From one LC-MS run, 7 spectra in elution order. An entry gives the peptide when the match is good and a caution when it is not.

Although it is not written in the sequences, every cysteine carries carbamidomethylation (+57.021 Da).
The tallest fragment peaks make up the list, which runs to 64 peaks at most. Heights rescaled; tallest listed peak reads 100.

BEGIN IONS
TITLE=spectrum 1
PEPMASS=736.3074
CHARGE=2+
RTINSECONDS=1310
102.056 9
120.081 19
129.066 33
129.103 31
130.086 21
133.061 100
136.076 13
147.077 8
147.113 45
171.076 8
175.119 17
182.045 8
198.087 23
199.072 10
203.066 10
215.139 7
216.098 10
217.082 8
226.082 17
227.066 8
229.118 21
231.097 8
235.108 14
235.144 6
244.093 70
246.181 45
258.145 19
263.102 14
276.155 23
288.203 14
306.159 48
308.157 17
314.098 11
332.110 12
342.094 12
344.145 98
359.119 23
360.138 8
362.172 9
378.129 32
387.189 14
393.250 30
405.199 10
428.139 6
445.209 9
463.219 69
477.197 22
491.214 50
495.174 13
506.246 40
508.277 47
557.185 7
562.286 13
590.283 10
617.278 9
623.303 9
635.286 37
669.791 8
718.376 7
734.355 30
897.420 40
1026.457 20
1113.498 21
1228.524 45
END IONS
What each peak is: [(102.056, "Imm-E"), (129.103, "y1-18"), (130.086, "y1-17"), (136.076, "Imm-Y"), (147.113, "y1"), (216.098, "a2"), (226.082, "b2-18"), (227.066, "b2-17"), (244.093, "b2"), (258.145, "y2-18"), (276.155, "y2"), (314.098, "int(DSE-18)"), (332.110, "int(DSE)"), (342.094, "b3-17"), (359.119, "b3"), (360.138, "int(ETE)"), (387.189, "y3-18"), (405.199, "y3"), (428.139, "b4-18"), (495.174, "int(DSEY)"), (506.246, "y4"), (557.185, "b5-18"), (617.278, "y5-18"), (635.286, "y5"), (669.791, "y11-18^2+"), (734.355, "y6"), (897.420, "y7"), (1026.457, "y8"), (1113.498, "y9"), (1228.524, "y10")]
Likeliest peptide: N[Deamidated]QDSEYVETEEK
ID confidence: 80%
Competing matches: NQ[Deamidated]DSEYVETEEK - 15%
The peaks do not settle the modification site.

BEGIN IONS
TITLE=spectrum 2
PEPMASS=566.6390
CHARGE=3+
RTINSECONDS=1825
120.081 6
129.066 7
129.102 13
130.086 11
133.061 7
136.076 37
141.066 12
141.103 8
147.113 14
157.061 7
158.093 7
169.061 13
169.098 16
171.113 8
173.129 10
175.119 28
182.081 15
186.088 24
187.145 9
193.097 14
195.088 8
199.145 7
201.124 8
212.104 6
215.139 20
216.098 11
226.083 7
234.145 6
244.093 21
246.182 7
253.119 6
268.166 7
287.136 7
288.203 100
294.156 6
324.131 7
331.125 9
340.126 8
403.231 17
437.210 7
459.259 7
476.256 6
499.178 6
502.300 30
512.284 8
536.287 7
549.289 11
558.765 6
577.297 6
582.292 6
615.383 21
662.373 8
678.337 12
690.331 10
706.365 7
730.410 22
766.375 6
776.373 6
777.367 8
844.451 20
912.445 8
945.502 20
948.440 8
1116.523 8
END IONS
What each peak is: [(129.102, "y1-18"), (130.086, "y1-17"), (147.113, "y1"), (215.139, "a2"), (246.182, "y2"), (512.284, "y4"), (536.287, "b5"), (706.365, "y6")]
Likeliest peptide: LEGHVLTIEGHHEVK
ID confidence: 90%
Mods: none | Molecular formula: C75H120N22O23 | Calculated mass: 1696.8897 Da | Order not fixed by the main ion series: L1-V5, L6-E9, G10-H11, H12-E13

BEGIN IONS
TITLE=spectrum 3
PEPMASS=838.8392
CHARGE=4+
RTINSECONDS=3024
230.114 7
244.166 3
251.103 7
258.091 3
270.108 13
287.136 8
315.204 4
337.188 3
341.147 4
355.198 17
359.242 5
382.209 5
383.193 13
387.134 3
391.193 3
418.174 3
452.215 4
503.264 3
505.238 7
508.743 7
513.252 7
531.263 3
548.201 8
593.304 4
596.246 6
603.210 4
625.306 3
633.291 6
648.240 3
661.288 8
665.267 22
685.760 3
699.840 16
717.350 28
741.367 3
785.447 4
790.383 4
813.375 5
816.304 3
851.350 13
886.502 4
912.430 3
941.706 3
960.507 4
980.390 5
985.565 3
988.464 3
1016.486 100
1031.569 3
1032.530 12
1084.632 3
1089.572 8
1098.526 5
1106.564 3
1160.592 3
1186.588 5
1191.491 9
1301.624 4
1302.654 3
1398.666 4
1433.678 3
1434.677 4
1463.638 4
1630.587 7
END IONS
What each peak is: [(230.114, "b3"), (287.136, "y2-17"), (341.147, "int(EPN)"), (382.209, "b5-18"), (387.134, "int(PCE)"), (391.193, "y3"), (503.264, "a6"), (505.238, "y4"), (513.252, "b6-18"), (531.263, "b6"), (596.246, "y9^2+"), (603.210, "int(PCETD)"), (648.240, "y5-17"), (665.267, "y5"), (851.350, "y6"), (980.390, "y7"), (1191.491, "y9")]
Likeliest peptide: TAGIGMPCETDQDCIHNMEPNEWCNSER selected as M+1
ID confidence: 85%
Mods: only the fixed ones | Molecular formula: C133H203N41O51S5 | Calculated mass: 3350.3155 Da | Order not fixed by the main ion series: T1-G3, I4-M6, P7-E19, P20-N21, S26-R28

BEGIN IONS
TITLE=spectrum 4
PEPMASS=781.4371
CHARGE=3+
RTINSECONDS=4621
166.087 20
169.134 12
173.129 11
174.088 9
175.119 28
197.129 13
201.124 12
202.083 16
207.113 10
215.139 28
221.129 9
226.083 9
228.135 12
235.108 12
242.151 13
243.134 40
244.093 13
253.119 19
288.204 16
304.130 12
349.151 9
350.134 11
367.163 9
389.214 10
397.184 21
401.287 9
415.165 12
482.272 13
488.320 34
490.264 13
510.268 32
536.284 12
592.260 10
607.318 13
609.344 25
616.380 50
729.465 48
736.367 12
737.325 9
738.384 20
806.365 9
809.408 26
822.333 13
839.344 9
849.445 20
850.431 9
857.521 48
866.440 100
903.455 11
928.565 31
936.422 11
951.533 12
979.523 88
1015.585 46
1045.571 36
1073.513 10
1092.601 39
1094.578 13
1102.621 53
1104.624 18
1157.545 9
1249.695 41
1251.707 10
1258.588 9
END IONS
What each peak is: [(173.129, "int(SI-28)"), (175.119, "y1"), (201.124, "int(SI)"), (207.113, "int(FS-28)"), (235.108, "int(FS)"), (242.151, "int(QL)"), (288.204, "y2"), (397.184, "b4"), (401.287, "y3"), (482.272, "a5"), (488.320, "y4"), (490.264, "b10^2+"), (510.268, "b5"), (609.344, "b6"), (616.380, "y5"), (729.465, "y6"), (738.384, "b7"), (809.408, "b8"), (857.521, "y7"), (866.440, "b9"), (928.565, "y8"), (951.533, "a10"), (979.523, "b10"), (1015.585, "y9"), (1092.601, "b11"), (1102.621, "y10"), (1249.695, "y11")]
Likeliest peptide: ASTHIVEAGIIFSSAQLQSILR selected as M+1
ID confidence: 99%
Mods: none | Molecular formula: C104H173N29O32 | Calculated mass: 2340.2801 Da | Order not fixed by the main ion series: A1-H4

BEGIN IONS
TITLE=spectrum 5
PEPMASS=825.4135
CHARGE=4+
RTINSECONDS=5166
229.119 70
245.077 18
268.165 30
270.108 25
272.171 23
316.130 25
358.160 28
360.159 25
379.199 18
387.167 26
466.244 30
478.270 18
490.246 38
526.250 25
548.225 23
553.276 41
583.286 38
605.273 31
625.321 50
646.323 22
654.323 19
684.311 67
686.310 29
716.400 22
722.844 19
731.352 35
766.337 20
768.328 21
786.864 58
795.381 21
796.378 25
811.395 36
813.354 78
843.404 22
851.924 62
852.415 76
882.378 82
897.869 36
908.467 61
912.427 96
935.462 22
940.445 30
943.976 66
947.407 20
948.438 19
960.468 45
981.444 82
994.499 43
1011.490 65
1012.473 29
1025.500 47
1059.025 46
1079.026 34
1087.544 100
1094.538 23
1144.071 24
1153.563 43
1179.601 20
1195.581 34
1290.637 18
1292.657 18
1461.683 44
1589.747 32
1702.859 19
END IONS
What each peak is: [(229.119, "b2"), (245.077, "int(DE)"), (268.165, "int(PAV)"), (316.130, "int(WE)"), (358.160, "b3"), (360.159, "int(VEM)"), (387.167, "int(WEA)"), (466.244, "y3"), (526.250, "b5"), (553.276, "y4"), (583.286, "int(PAVWE)"), (625.321, "b6"), (654.323, "int(PAVWEA)"), (684.311, "y5"), (722.844, "y12-17^2+"), (731.352, "y12^2+"), (786.864, "y13-17^2+"), (795.381, "y13^2+"), (811.395, "b7"), (813.354, "y6"), (843.404, "y14-17^2+"), (851.924, "y14^2+"), (908.467, "y15^2+"), (912.427, "y7"), (935.462, "y16-17^2+"), (940.445, "b8"), (943.976, "y16^2+"), (994.499, "y17^2+"), (1011.490, "b9"), (1025.500, "y8"), (1059.025, "y18^2+"), (1079.026, "y19-17^2+"), (1087.544, "y19^2+"), (1144.071, "y20^2+"), (1153.563, "y9"), (1179.601, "y21^2+"), (1290.637, "y10"), (1461.683, "y12"), (1589.747, "y13"), (1702.859, "y14")]
Likeliest peptide: LDEPAVWEALGETALLQGNHQIVEMSYQR selected as M+1
ID confidence: 99%
Mods: none | Molecular formula: C145H225N39O47S | Calculated mass: 3296.6136 Da | Order not fixed by the main ion series: L1-D2, P4-A5, G18-N19, Y27-R29

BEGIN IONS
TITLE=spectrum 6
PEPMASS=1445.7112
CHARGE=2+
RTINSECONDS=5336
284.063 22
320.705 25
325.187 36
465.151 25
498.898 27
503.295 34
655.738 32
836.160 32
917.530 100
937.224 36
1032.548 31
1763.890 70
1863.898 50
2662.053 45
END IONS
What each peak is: [(325.187, "int(PLN)"), (503.295, "y4"), (917.530, "y8"), (1032.548, "y9"), (1763.890, "y16")]
Likeliest peptide: NMDPLNENVVGLMQNSTDPFVAGIWK selected as M+1
ID confidence: 55%

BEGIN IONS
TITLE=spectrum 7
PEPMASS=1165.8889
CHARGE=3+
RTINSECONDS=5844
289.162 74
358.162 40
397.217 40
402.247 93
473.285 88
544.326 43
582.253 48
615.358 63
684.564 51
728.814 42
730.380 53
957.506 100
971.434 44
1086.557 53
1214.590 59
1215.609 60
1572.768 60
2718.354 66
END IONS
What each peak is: [(289.162, "y2"), (358.162, "int(LDE)"), (402.247, "y3"), (473.285, "y4"), (544.326, "y5"), (615.358, "y6"), (730.380, "y7"), (957.506, "y9"), (1086.557, "y10"), (1215.609, "y11"), (1572.768, "y14")]
Likeliest peptide: DSPEPEENNKDDVDILLDELEQ[Deamidated]NLDAAALNR
ID confidence: 85%
Competing matches: DSPEPEENNKDDVDILLDELEQN[Deamidated]LDAAALNR - 5%
Mods: deamidation on Q22 | Molecular formula: C145H231N39O61 | Calculated mass: 3494.6173 Da | Order not fixed by the main ion series: D1-L17, D18-L20, N23-L24, N30-R31

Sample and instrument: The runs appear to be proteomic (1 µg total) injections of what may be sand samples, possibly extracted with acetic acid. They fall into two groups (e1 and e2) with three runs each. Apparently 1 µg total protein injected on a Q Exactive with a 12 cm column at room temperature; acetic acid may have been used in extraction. Digest: trypsin. Ions fragmented via HCD.